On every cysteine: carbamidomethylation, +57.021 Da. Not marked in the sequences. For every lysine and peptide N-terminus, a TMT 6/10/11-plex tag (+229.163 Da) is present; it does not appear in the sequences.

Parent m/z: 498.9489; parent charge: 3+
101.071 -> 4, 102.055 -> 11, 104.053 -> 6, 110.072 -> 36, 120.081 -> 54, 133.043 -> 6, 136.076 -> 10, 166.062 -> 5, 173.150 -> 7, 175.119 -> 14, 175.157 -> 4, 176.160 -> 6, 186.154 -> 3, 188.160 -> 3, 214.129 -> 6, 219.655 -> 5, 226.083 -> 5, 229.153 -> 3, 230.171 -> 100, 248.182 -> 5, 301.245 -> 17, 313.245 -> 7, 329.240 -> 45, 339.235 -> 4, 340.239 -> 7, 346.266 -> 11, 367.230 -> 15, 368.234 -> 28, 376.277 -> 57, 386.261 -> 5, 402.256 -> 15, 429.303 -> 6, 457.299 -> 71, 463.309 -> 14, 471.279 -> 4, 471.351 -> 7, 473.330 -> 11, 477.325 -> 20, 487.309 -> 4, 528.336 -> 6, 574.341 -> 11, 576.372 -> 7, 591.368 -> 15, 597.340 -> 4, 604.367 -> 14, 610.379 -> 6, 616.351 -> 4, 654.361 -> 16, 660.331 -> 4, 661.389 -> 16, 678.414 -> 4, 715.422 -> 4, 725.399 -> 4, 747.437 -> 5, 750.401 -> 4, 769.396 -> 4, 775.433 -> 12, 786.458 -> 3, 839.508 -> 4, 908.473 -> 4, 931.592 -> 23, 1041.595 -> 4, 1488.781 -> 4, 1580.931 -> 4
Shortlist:
- VQFGNENTK (99%)
PTMs: only the fixed ones
Formula: C60[13C]8H109N15[15N]2O20
Monoisotopic mass: 1493.8244 Da
Mass error: +0.3 ppm
Measured neutral mass: 1493.825 Da
Fragment assignments: 376.277 = y(1), 477.325 = y(2), 591.368 = y(3), 329.240 = b(1), 457.299 = b(2), 604.367 = b(3), 661.389 = b(4), 775.433 = b(5), 574.341 = y(3)-NH3, 301.245 = a(1), 429.303 = a(2), 576.372 = a(3), 747.437 = a(5), 101.071 = Q immonium, 102.055 = E immonium, 120.081 = F immonium, 230.171 = cleaved tag

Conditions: Material from Homo sapiens was analysed. Proteins were subjected to digestion with trypsin. Data were collected on Q Exactive HF-X. Note that fragments of known charge are reported as if singly charged.